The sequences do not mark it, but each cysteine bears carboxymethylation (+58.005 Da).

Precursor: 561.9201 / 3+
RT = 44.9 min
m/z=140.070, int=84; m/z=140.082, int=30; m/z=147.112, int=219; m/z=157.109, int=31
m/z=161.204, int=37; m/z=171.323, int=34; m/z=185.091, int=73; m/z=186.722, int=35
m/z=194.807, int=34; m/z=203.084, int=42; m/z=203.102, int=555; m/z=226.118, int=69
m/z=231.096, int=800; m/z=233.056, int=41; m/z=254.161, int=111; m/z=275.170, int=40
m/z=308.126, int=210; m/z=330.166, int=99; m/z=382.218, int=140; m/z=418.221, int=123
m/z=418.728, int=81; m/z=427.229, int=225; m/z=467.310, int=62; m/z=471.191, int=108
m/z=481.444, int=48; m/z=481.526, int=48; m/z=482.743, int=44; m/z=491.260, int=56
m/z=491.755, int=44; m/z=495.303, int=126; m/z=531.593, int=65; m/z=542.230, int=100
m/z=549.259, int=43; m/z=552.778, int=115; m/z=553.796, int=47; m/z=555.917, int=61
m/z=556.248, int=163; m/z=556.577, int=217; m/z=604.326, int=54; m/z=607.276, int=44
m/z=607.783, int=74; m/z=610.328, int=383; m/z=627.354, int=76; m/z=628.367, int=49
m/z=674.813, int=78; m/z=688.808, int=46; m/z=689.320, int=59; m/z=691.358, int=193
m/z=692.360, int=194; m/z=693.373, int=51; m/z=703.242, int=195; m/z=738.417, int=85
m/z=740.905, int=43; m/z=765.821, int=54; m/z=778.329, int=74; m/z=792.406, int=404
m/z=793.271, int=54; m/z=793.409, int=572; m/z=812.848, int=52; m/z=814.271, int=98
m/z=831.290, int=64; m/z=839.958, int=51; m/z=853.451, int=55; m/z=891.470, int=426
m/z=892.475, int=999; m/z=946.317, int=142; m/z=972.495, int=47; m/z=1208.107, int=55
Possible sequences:
#1 RPQLDKDQCAYCK [99%]
Mods: only the fixed ones; Formula: C69H110N20O25S2; Mass error: -0.5 ppm; Matched intensity: 33%; Precursor neutral mass: 1682.738 Da; Residues the ladder does not order: R1-P2
Peak assignments:
b5: 610.33
b7++: 427.23
y1: 147.11
precursor-NH3+++ iso1: 556.58
y2: 308.13
y5: 703.24
precursor-NH3+++: 556.25
y7: 946.32
b3: 382.22
b4: 495.30
b7-H2O++: 418.22
b2: 254.16
y3: 471.19
y4: 542.23
y6-NH3: 814.27
b6: 738.42
y6: 831.29
a4: 467.31
precursor-H2O+++: 555.92
b8++: 491.26
b7: 853.45
b11++: 688.81
b10++: 607.28
b8-NH3++: 482.74
Looks chimeric with: TEVTSDTLQK/2 at m/z 561.29, with b2 231.10, y2 275.17, b3 330.17, y5 604.33, y6 691.36, y7 792.41, y8 891.47

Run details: Sample from Mus musculus. The digest was prepared with trypsin. Instrument = Orbitrap Fusion.